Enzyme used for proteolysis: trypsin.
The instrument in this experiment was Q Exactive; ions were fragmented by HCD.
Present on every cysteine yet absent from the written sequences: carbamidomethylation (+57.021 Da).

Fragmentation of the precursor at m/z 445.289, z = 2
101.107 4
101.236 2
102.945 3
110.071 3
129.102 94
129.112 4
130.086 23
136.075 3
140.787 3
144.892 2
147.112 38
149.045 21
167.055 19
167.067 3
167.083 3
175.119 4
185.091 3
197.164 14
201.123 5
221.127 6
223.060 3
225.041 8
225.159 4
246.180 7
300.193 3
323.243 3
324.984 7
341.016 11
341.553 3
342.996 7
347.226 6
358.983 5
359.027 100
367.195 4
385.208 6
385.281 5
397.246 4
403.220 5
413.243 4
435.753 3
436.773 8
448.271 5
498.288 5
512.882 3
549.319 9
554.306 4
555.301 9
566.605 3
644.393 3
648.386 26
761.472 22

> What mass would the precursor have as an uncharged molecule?
(m/z − 1.00728) × 2 = 888.563 Da.

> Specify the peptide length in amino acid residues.
Peptide length = 8 residues.

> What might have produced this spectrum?
KLVTTTVK
Conf.: confident, 99%
Not ruled out: none found

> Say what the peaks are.
101.107 [a1] | 129.102 [y1-H2O] | 130.086 [y1-NH3] | 147.112 [y1] | 225.159 [b2-NH3] | 246.180 [y2] | 323.243 [b3-H2O] | 347.226 [y3] | 436.773 [precursor-NH3++] | 448.271 [y4] | 549.319 [y5] | 644.393 [b6] | 648.386 [y6] | 761.472 [y7]

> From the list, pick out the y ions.
y1, y2, y3, y4, y5, y6 and y7.

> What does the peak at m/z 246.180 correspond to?
Peak at m/z 246.180, assigned y2: the last 2 residues (VK), charge 1+.